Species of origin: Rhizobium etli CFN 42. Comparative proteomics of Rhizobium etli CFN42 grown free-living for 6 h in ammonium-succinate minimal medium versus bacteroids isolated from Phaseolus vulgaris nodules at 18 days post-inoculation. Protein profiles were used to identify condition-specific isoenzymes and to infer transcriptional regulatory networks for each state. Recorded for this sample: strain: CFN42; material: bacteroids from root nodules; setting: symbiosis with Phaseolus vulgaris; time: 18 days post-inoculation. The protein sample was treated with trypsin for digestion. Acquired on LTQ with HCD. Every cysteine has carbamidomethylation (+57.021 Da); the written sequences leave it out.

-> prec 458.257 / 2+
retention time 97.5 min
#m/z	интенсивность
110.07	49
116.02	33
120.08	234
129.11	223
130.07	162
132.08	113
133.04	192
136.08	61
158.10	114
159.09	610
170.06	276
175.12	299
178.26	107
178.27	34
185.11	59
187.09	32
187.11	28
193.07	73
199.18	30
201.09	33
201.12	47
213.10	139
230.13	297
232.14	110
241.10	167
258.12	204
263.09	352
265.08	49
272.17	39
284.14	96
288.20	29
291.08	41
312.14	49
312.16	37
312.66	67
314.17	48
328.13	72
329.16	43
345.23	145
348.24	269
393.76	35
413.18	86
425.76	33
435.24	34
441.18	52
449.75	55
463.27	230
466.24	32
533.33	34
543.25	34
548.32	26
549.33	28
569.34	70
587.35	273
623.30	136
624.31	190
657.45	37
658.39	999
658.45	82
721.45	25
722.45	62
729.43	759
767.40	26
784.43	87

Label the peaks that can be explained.
175.12 [y1] | 232.14 [y2] | 345.23 [y3] | 587.35 [y5] | 658.39 [y6] | 729.43 [y7] | 258.12 [b2] | 329.16 [b3] | 569.34 [y5-H2O] | 230.13 [a2] | 449.75 [precursor-NH3++] | 201.09 [int(AE)] | 314.17 [int(AEL)] | 159.09 [immonium W]

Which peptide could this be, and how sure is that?
1. WAAELIGR	0.99

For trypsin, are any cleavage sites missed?
None present.